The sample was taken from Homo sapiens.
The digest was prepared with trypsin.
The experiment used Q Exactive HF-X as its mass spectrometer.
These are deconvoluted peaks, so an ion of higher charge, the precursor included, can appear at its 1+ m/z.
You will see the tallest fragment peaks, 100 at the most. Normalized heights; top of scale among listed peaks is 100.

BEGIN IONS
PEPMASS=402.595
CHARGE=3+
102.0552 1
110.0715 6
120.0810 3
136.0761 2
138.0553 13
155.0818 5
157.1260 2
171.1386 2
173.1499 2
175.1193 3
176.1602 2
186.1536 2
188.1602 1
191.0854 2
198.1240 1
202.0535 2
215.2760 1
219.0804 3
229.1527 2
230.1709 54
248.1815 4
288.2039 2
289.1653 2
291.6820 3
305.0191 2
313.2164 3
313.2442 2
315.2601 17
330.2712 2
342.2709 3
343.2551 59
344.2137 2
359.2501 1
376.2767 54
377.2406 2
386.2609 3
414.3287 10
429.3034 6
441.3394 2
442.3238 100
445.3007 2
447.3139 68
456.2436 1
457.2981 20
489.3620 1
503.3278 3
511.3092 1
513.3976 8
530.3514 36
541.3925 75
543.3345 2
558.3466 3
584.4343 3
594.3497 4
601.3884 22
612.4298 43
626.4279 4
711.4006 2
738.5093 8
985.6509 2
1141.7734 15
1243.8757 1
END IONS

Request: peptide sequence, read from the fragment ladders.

The neutral mass is 1204.763 Da for the 3+ precursor at m/z 402.595.

For the y series, read from the C-terminus and start from water plus a proton (19.018):
y1 376.2767: +357.2589 = K(+229.16)
y2 447.3139: +71.0372 = A
y3 594.3497: +147.0358 = M(+15.99)
MH+ exceeds the last y ion by 611.42, corresponding to a gap, left open

b ladder, starting at 1.007 for a proton, read from the N-terminus:
b1 343.2551: +342.2478 = L/I with the terminal +229.16
b2 442.3238: +99.0687 = V
b3 541.3925: +99.0687 = V
b4 612.4298: +71.0373 = A
End of the b ladder to MH+ - H2O: 575.33 = a gap, left open

Matched to [+229.1629]-IVVAM[+15.9949]AK[+229.1629], 1204.762 Da calc. The mass differences alone cannot distinguish L from I.

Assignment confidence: 99%
Fragment annotation:
  191.0854 AM[+15.9949]-CO internal
  219.0804 AM[+15.9949] internal
  230.1709 tag ion
  289.1653 y3-NH3++
  315.2601 a1
  343.2551 b1
  359.2501 y1-NH3
  376.2767 y1
  414.3287 a2
  429.3034 y2-H2O
  442.3238 b2
  447.3139 y2
  513.3976 a3
  530.3514 y3-CH4SO
  541.3925 b3
  584.4343 a4
  594.3497 y3
  601.3884 y4-CH4SO
  612.4298 b4